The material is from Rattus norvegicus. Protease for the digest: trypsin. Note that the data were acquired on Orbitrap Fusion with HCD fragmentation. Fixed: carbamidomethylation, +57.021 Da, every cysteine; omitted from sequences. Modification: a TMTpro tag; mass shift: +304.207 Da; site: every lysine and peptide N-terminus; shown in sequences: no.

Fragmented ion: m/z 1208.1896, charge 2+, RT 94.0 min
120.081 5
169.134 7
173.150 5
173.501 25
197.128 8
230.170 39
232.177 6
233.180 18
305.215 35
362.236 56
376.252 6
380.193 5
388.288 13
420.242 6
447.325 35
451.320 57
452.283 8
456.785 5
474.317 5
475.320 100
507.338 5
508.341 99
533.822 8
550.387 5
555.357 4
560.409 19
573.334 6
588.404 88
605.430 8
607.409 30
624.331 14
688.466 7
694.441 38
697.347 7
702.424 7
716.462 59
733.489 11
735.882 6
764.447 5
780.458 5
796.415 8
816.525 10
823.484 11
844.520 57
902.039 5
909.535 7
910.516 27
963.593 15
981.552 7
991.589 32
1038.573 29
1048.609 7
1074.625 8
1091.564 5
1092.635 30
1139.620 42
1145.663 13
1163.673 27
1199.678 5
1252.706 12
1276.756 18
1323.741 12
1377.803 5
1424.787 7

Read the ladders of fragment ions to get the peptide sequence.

The neutral mass of the precursor (m/z 1208.1896, 2+) is 2414.365 Da.

In the y series, reading runs from the C-terminus and begins at water plus a proton (19.018):
y1 451.320: +432.302 = K(+304.21)
y2 508.341: +57.021 = G
y3 607.409: +99.068 = V
y4 694.441: +87.032 = S
y5 823.484: +129.043 = E
y6 910.516: +87.032 = S
y7 981.552: +71.036 = A
y8 1038.573: +57.021 = G
y9 1139.620: +101.047 = T
y10 1252.706: +113.086 = L/I
y11 1323.741: +71.035 = A
y12 1424.787: +101.046 = T
Delta (MH+ - last y): 990.58 = an unresolved gap

In the b series, reading runs from the N-terminus and begins at a proton (1.007):
b1 362.236: +361.229 = G with the terminal +304.21
b2 475.320: +113.084 = L/I
b3 588.404: +113.084 = L/I
b4 716.462: +128.058 = Q
b5 844.520: +128.058 = Q
b6 991.589: +147.069 = F
b7 1092.635: +101.046 = T
b8 1163.673: +71.038 = A
b9 1276.756: +113.083 = L/I
b10 1377.803: +101.047 = T

Peptide matched to the spectrum: GLIQQFTAITGASESVGK, computed mass 2414.367 Da. These steps cannot tell L from I.

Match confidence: 99%
Annotation: 451.320 y1, 508.341 y2, 607.409 y3, 694.441 y4, 823.484 y5, 910.516 y6, 981.552 y7, 1038.573 y8, 1139.620 y9, 1252.706 y10, 1323.741 y11, 1424.787 y12, 362.236 b1, 475.320 b2, 588.404 b3, 716.462 b4, 844.520 b5, 991.589 b6, 1092.635 b7, 1163.673 b8, 1276.756 b9, 1377.803 b10, 1074.625 b7-H2O, 1145.663 b8-H2O, 447.325 a2, 560.409 a3, 688.466 a4, 816.525 a5, 963.593 a6, 1199.678 precursor-NH3++, 120.081 immonium F, 305.215 intact tag